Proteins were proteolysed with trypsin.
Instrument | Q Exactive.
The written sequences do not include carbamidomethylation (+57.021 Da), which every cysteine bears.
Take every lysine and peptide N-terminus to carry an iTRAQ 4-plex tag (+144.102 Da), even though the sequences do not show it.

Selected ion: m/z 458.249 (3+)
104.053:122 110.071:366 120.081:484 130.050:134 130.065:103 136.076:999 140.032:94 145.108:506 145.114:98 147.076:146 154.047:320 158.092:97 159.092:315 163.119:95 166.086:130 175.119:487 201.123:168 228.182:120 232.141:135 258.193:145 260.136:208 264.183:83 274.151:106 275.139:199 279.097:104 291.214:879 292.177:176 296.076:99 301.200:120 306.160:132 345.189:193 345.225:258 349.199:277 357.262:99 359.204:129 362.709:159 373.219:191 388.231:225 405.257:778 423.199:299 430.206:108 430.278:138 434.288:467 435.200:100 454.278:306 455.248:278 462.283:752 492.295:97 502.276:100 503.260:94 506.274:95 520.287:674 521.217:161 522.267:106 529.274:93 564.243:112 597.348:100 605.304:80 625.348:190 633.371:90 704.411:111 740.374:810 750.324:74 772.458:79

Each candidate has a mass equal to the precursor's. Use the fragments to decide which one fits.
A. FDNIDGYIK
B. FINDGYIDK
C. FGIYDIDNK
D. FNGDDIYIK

Option C. The b and y ions that match come to 2 for A, 3 for B, 9 for C and 2 for D.

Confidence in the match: near certain
Annotation:
291.214  y1
405.257  y2
520.287  y3
633.371  y4
292.177  b1
349.199  b2
462.283  b3
625.348  b4
740.374  b5
388.231  y2-NH3
502.276  y3-H2O
503.260  y3-NH3
264.183  a1
434.288  a3
597.348  a4
279.097  internal YD
120.081  immonium F
136.076  immonium Y
145.108  intact tag